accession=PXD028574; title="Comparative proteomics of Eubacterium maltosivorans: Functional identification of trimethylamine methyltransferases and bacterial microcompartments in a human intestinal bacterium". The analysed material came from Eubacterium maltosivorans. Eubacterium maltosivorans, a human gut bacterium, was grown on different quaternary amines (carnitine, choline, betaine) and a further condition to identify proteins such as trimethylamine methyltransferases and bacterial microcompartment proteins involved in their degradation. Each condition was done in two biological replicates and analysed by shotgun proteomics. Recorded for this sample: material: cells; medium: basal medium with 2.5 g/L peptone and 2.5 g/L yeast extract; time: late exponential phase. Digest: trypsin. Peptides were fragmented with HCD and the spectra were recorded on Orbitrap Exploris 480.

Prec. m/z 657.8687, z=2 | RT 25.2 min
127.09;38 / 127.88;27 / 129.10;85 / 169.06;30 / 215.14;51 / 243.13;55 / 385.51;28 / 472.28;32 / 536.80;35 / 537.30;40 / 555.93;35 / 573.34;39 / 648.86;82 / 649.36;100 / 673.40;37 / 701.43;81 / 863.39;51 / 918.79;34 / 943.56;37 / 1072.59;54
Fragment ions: 215.14 (a2+) | 243.13 (b2+) | 472.28 (y8++) | 536.80 (y9++) | 537.30 (y9++ isotope) | 573.34 (y5+) | 648.86 (p-H2O++) | 649.36 (p-NH3++) | 701.43 (y6+) | 943.56 (y8+) | 1072.59 (y9+)
Putative peptide: ELEELKELGVR (confidence 0.90)
Mass error: +2.9 ppm
Bonds covered: 4 of 10
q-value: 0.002
Species: Eubacterium maltosivorans
Measured neutral mass: 1313.723 Da